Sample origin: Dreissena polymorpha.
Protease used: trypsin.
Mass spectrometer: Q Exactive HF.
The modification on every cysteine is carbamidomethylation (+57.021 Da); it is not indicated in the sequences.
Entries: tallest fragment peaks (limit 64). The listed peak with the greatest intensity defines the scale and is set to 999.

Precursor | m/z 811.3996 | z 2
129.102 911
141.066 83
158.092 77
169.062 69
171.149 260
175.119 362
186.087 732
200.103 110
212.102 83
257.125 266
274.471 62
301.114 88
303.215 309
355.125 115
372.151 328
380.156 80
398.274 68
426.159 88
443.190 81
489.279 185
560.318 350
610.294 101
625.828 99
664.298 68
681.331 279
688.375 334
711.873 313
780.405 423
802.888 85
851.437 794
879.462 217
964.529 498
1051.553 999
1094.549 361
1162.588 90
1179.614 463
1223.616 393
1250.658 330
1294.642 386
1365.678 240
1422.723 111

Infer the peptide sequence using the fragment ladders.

The precursor's neutral mass is 1620.785 Da, given m/z 811.3996 and charge 2+.

y ions read from the C-terminal end; the starting point is water plus a proton (19.018):
y1 175.119: +156.101 = R
y2 303.215: +128.096 = K
y ion 489.279: +186.064 = a mass that would fit W, or A + D, or E + G
y ion 560.318: +71.039 = A
y ion 688.375: +128.057 = Q
y ion 851.437: +163.062 = Y
y ion 964.529: +113.092 = L/I
y ion 1051.553: +87.024 = S
y ion 1179.614: +128.061 = Q
y ion 1250.658: +71.044 = A
y ion 1365.678: +115.020 = D
Gap from the last y ion to MH+: 256.11 = a mass that would fit Q + Q

b series, reading in from the N-terminus, initial value a proton (1.007):
b2 186.087: +185.080 = a mass that would fit A + N, or G + Q
b3 257.125: +71.038 = A
b4 372.151: +115.026 = D
b5 443.190: +71.039 = A

Putting the steps together: [185.080]ADAQSLYQA[186.064]KR. This is not a full sequence. L = Leu or Ile.

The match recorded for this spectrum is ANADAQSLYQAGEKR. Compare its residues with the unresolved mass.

- AN: calculated 185.080, observed 185.080
- GE: calculated 186.064, observed 186.064
The peptide's calculated mass is 1620.786 Da.

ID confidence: 0.99
Labelled peaks:
* 158.092 = a2
* 169.062 = b2-NH3
* 175.119 = y1
* 186.087 = b2
* 200.103 = internal AQ
* 257.125 = b3
* 301.114 = internal NAD
* 303.215 = y2
* 355.125 = b4-NH3
* 372.151 = b4
* 426.159 = b5-NH3
* 443.190 = b5
* 489.279 = y4
* 560.318 = y5
* 625.828 = y11^2+
* 688.375 = y6
* 802.888 = precursor-NH3^2+
* 851.437 = y7
* 964.529 = y8
* 1051.553 = y9
* 1162.588 = y10-NH3
* 1179.614 = y10
* 1250.658 = y11
* 1365.678 = y12
Looks chimeric with: VVKAESQVVAGTNYR [z=2] - b4 398.274, y5 610.294, y6 681.331, y7 780.405, y12 1294.642